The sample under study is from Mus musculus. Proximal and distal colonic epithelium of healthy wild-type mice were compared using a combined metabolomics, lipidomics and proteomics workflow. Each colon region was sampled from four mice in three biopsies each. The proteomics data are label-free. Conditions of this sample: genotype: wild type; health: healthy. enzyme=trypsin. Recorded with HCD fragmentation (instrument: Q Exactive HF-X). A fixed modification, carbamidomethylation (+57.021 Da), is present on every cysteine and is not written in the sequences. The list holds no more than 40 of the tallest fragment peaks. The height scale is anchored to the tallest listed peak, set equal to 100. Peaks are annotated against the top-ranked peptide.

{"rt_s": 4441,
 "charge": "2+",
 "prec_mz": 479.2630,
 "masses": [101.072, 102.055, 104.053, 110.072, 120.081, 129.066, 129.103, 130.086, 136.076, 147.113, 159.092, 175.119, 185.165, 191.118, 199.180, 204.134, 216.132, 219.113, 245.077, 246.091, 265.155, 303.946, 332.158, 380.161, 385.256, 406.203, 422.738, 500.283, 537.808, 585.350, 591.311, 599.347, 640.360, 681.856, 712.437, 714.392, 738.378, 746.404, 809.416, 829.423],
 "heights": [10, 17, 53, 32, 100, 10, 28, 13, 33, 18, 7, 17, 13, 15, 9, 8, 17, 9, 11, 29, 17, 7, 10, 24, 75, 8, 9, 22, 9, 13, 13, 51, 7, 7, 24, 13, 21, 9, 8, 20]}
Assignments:
175.119 y1
385.256 y3
500.283 y4
599.347 y5
712.437 y6
246.091 b3
104.053 immonium M
Putative peptide: GGMIVDPLR (confident)
Modifications: none
Chemical formula: C41H72N12O12S
Calculated monoisotopic mass: 956.5113 Da
Precursor mass error: +0.1 ppm
Share of listed intensity explained: 33%
Bond coverage: 5 of 8
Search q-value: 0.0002
Protein's organism: Mus musculus
Measured neutral mass: 956.511 Da
Stretches of unproven order: G1-M3, P7-L8